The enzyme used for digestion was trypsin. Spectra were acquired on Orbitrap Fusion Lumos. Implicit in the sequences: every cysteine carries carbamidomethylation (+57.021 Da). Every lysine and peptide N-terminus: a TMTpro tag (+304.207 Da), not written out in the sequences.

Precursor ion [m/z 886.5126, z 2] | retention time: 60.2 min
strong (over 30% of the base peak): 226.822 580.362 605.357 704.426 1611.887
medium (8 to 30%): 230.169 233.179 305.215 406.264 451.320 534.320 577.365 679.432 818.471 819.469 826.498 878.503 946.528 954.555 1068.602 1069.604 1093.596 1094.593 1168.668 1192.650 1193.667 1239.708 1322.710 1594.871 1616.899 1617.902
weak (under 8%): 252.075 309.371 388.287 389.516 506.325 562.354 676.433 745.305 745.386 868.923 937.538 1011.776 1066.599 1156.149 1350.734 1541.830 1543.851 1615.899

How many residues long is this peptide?
10 residues in total.

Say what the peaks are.
y(1) 451.320
y(2) 580.362
y(3) 679.432
y(4) 826.498
y(5) 954.555
y(6) 1068.602
b(1) 406.264
b(2) 534.320
b(3) 605.357
b(4) 704.426
b(5) 818.471
b(6) 946.528
b(7) 1093.596
y(2)-18 562.354
y(5)-17 937.538
a(2) 506.325
a(3) 577.365
a(4) 676.433
cleaved tag 305.215
y(6) iso1 1069.604

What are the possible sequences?
TQAVNQFVEK
Confidence: high